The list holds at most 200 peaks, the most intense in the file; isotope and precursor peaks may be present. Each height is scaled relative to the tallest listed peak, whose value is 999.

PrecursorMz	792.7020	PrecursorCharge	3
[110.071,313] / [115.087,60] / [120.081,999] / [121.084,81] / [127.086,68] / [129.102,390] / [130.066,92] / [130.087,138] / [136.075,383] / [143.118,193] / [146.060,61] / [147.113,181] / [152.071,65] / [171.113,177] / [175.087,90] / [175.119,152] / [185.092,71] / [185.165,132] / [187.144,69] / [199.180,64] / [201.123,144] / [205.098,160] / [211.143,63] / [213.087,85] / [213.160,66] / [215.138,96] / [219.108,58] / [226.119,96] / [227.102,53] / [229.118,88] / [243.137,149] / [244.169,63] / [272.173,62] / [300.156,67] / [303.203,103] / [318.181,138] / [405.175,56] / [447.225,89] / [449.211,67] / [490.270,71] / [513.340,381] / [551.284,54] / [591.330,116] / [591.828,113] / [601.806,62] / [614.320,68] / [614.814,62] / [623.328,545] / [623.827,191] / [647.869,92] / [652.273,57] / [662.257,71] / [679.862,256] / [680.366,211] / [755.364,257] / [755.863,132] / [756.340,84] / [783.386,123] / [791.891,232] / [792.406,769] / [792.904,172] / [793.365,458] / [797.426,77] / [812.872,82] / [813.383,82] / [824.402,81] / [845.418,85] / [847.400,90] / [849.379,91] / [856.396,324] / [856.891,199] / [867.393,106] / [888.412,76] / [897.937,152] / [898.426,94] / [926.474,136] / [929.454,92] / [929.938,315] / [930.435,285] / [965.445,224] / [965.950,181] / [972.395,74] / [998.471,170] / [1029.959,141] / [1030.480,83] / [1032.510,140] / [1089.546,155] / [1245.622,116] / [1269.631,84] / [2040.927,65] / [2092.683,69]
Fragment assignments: 147.11 y1, 303.20 y3, 513.34 y5, 797.43 y7, 926.47 y8, 1089.55 y9, 1245.62 y10, 623.33 y10^2, 679.86 y11^2, 755.36 y12^2, 812.87 y13^2, 856.40 y14^2, 929.94 y15^2, 965.45 y16^2, 1029.96 y17^2, 205.10 b2, 318.18 b3, 447.23 b4, 867.39 b8, 129.10 y1-18, 130.09 y1-17, 591.33 y10-64^2, 614.32 y10-18^2, 614.81 y10-17^2, 647.87 y11-64^2, 847.40 y14-18^2, 2040.93 y17-18, 849.38 b8-18, 972.40 b16-17^2, 143.12 int GI-28, 171.11 int GI, 211.14 int PL, 300.16 int GIE, 110.07 imm. H, 120.08 imm. F, 136.08 imm. Y, 121.08 imm. F iso1, 591.83 y10-64^2 iso1, 623.83 y10^2 iso1, 680.37 y11^2 iso1, 755.86 y12^2 iso1, 856.89 y14^2 iso1, 930.44 y15^2 iso1, 965.95 y16^2 iso1
Rank 1: FGIEAFSDC(+47.98)LRYEM(+15.99)HPLGVK
Est. probability: 75%
Lower-ranked matches: FGIEAFSDC(+47.98)LRYEMH(+15.99)PLGVK (15%)
These differ only in where the modification sits.
Species: Mus musculus
Precursor neutral mass: 2375.084 Da

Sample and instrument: The study's record names Homo sapiens and Mus musculus. Recorded for this sample: strain: C57BL/6; material: cerebellum; genotype: Sacs knockout; extract: whole tissue lysate (8 M urea); method: Orbitrap Exploris 480. Digestion was done with trypsin. MS/MS fragmentation: HCD.